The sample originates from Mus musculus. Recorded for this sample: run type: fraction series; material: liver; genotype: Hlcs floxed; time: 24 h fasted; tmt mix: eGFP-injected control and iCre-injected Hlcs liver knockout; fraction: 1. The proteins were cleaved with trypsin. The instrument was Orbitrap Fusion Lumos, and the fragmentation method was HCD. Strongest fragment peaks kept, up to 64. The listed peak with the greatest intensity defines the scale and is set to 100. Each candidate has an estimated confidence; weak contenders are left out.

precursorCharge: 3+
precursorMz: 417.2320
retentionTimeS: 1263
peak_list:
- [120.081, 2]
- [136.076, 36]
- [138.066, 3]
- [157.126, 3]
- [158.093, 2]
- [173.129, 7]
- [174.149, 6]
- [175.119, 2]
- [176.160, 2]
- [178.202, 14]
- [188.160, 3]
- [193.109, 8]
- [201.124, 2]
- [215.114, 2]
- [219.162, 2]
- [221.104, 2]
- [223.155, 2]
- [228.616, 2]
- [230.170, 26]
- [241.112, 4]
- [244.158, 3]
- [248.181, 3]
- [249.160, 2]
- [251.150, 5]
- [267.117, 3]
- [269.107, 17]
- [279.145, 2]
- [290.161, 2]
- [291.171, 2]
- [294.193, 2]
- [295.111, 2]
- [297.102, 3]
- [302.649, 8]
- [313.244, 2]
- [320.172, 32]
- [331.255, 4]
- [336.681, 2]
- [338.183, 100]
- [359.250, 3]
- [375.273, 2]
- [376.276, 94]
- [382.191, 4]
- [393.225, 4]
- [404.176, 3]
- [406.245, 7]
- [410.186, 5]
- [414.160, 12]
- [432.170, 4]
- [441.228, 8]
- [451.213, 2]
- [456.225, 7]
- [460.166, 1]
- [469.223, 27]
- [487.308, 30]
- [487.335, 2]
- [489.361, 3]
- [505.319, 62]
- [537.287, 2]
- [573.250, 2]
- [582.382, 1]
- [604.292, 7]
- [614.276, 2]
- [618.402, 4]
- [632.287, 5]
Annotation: 376.276 -> y(1)+ +K(tmt), 505.319 -> y(2)+ +E, 618.402 -> y(3)+ +L, 201.124 -> b(2)+ +SL, 338.183 -> b(3)+ +H, 469.223 -> b(4)+ +M, 632.287 -> b(5)+ +Y, 359.250 -> y(1)-NH3+, 487.308 -> y(2)-H2O+, 244.158 -> y(2)-H2O++, 320.172 -> b(3)-H2O+, 451.213 -> b(4)-H2O+, 614.276 -> b(5)-H2O+, 173.129 -> a(2)+, 441.228 -> a(4)+, 604.292 -> a(5)+, 223.155 -> internal LH-CO, 241.112 -> internal HM-CO, 251.150 -> internal LH, 267.117 -> internal MY-CO, 269.107 -> internal HM, 295.111 -> internal MY, 382.191 -> internal LHM, 432.170 -> internal HMY, 136.076 -> imm. Y, 230.170 -> whole tag
Top hit: SLHMYLEK(tmt) (99%)
Modifications: a TMT 6/10/11-plex tag on K8; Error: +0.2 ppm; Matched intensity: 78%; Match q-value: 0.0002; Protein: Enoyl-CoA delta isomerase 1, mitochondrial (Eci1, P42125); Residues: 276-283; Taxon: Mus musculus; Measured neutral mass: 1248.674 Da